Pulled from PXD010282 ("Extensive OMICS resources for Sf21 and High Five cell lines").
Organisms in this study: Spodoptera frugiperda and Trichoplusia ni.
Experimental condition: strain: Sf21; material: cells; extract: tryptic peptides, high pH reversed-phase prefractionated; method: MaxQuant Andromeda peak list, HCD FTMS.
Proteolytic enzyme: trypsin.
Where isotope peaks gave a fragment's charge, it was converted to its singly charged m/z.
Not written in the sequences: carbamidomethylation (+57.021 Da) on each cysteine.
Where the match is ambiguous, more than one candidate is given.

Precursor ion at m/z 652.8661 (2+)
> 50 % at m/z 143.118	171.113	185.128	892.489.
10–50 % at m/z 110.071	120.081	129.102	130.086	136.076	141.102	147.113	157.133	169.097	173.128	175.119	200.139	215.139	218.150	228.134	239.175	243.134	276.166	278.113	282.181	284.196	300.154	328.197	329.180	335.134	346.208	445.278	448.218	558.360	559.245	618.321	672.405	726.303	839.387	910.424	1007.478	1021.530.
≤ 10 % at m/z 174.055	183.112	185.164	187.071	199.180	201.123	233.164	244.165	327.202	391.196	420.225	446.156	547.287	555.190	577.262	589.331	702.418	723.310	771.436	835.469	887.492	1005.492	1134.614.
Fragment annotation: 147.113 is y1; 218.150 is y2; 346.208 is y3; 445.278 is y4; 558.360 is y5; 672.405 is y6; 835.469 is y7; 892.489 is y8; 1021.530 is y9; 1134.614 is y10; 171.113 is b2; 284.196 is b3; 129.102 is y1-H2O; 130.086 is y1-NH3; 200.139 is y2-H2O; 201.123 is y2-NH3; 328.197 is y3-H2O; 329.180 is y3-NH3; 143.118 is a2; 187.071 is internal EG; 215.139 is internal LE-CO; 228.134 is internal NL; 243.134 is internal LE; 278.113 is internal YN; 300.154 is internal LEG; 327.202 is internal NLV; 335.134 is internal GYN; 391.196 is internal YNL; 448.218 is internal GYNL; 136.076 is imm(Y)
Sequence: GLLEGYNLVQAK (prob. 99%)
PTMs: none; Theoretical neutral mass: 1303.7136 Da; Mass error: +3.1 ppm; Share of listed intensity explained: 59%; Measured neutral mass: 1303.718 Da